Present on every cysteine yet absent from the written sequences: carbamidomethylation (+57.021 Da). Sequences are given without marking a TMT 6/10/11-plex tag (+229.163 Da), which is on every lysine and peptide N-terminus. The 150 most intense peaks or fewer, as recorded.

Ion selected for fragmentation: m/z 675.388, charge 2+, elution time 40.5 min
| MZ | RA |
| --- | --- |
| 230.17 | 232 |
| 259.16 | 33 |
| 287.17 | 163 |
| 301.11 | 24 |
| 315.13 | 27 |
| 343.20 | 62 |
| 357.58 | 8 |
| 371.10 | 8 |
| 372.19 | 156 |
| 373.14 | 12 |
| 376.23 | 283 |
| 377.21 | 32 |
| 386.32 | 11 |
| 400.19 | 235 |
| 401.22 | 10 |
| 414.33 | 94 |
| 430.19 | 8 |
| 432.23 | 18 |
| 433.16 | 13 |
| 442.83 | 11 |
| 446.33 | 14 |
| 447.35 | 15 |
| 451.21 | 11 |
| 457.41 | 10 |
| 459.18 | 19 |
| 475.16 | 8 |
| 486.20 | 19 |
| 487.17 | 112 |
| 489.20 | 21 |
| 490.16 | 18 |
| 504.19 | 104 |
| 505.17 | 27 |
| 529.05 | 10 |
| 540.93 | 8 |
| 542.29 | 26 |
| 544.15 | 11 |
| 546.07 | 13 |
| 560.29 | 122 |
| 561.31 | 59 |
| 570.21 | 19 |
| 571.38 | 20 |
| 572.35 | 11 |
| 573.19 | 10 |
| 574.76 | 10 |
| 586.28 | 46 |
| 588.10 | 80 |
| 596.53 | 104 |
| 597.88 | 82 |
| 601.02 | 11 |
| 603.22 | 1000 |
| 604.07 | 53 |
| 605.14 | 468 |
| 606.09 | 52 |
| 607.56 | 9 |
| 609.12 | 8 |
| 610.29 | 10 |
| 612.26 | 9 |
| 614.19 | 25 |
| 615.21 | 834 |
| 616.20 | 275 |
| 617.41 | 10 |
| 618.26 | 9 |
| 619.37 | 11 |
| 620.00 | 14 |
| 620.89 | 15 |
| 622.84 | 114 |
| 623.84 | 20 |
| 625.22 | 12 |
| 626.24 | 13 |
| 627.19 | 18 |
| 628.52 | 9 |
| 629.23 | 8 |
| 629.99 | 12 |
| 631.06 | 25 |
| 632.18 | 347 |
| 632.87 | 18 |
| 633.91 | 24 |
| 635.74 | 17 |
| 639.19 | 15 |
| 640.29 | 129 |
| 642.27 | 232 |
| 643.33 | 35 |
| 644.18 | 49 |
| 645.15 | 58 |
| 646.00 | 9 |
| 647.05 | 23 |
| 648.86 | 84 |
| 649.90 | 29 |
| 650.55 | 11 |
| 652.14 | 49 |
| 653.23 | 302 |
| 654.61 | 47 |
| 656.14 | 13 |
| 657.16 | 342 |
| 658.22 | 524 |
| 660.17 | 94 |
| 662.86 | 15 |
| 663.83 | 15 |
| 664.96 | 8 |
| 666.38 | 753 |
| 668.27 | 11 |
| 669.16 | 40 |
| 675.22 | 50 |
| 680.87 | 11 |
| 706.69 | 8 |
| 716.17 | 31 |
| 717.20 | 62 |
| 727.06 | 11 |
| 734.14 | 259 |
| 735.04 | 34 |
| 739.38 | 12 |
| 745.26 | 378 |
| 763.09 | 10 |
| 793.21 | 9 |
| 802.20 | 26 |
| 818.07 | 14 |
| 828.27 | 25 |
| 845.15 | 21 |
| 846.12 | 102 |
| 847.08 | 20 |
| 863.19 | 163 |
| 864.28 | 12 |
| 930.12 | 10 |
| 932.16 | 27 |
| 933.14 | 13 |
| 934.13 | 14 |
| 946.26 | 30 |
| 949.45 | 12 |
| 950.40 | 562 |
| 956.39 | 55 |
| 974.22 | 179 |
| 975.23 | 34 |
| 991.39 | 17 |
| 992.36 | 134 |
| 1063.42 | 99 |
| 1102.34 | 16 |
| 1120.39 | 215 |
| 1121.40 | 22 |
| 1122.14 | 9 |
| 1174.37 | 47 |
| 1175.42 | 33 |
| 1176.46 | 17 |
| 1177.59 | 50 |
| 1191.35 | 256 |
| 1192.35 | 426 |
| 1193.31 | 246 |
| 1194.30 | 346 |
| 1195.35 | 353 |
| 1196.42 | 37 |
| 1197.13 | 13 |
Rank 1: GISEETQK
Probability: 99%
Modifications: only the fixed ones
Molecular formula: C52[13C]8H102N12[15N]2O20
Calculated monoisotopic mass: 1348.7604 Da
Cleavages seen: 7 of 7
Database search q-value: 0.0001
Fragment matches:
* 666.38 = precursor-H2O^2
* 950.40 = y6
* 605.14 = y3
* 745.26 = b5
* 376.23 = y1
* 734.14 = y4
* 400.19 = b2
* 974.22 = b7
* 287.17 = b1
* 863.19 = y5
* 372.19 = a2
* 487.17 = b3
* 504.19 = y2
* 846.12 = b6
* 1063.42 = y7
* 588.10 = y3-NH3 or a4
* 956.39 = b7-H2O
* 606.09 = y3 M+1
* 975.23 = b7 M+1
* 735.04 = y4 M+1
* 259.16 = a1
* 377.21 = y1 M+1
* 505.17 = y2 M+1
* 828.27 = b6-H2O
* 847.08 = b6 M+1
* 864.28 = y5 M+1
* 401.22 = b2 M+1

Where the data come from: This sample is of Mus musculus origin. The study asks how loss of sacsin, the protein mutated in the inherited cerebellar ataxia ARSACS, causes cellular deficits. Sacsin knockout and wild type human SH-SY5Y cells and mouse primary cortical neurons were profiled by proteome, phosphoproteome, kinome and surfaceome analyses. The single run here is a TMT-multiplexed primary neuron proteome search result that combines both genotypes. Proteolysis was carried out with trypsin. Precursor fragmentation: CID. Fragment m/z values are accurate only to about 0.5.